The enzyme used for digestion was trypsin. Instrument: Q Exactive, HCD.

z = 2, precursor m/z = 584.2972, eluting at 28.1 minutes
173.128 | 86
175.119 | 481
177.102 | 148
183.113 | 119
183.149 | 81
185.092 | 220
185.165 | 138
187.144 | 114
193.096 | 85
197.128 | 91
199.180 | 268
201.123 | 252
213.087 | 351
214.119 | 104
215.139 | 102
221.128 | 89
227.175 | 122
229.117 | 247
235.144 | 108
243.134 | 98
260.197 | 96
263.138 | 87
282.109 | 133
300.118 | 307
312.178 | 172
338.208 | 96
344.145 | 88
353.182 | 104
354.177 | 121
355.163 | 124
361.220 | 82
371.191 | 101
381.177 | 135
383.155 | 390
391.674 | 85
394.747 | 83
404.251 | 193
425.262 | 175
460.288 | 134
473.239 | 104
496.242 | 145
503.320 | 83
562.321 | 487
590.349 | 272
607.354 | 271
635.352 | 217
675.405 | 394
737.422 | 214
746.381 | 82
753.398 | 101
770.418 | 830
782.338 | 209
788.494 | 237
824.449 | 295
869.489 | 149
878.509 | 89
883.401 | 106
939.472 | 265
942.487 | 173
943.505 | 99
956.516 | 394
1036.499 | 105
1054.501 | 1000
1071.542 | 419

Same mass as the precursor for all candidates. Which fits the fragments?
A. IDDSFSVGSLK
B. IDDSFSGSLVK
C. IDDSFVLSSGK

Answer A: IDDSFSVGSLK.

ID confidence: 99%
Peak annotations: {"201.123": "a2", "229.117": "b2", "260.197": "y2", "344.145": "b3", "404.251": "y4", "503.320": "y5", "590.349": "y6", "737.422": "y7", "824.449": "y8", "939.472": "y9", "1036.499": "y10-H2O", "1054.501": "y10"}